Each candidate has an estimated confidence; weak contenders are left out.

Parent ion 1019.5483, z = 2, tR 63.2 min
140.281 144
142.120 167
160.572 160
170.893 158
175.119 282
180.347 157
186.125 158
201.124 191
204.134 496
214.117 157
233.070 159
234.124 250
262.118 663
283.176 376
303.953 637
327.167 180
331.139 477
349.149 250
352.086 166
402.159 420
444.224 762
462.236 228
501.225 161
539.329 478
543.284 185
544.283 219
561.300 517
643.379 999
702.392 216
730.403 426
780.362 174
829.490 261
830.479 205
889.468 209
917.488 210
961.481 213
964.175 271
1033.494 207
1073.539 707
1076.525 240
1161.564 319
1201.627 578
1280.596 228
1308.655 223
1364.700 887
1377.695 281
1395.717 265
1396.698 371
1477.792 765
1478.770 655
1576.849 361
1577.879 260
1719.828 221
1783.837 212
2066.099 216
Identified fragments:
204.134,y2
643.379,y7
730.403,y8
829.490,y9
1073.539,y11
1201.627,y12
1364.700,y13
1477.792,y14
1576.849,y15
262.118,b2
349.149,b3
462.236,b4
561.300,b5
1395.717,b12
186.125,y2-H2O
331.139,b3-H2O
444.224,b4-H2O
543.284,b5-H2O
544.283,b5-NH3
1377.695,b12-H2O
234.124,a2
201.124,internal SL
327.167,internal PGTA
Ranked matches:
  NFSLVLYKEDVSPGTAIGK (0.99)
Elemental formula: C93H148N22O29 | Monoisotopic mass: 2037.0783 Da | Mass error: +1.9 ppm | Source protein: Nebulin (Q9JL90) | Protein positions: 400-418 | Species: Mus musculus | Measured neutral mass: 2037.082 Da | Residues the ladder does not order: N1-F2, E9-D10, P13-I17, G18-K19

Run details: The sample material stems from Mus musculus. The enzyme used for digestion was trypsin. These are HCD spectra acquired on Q Exactive HF.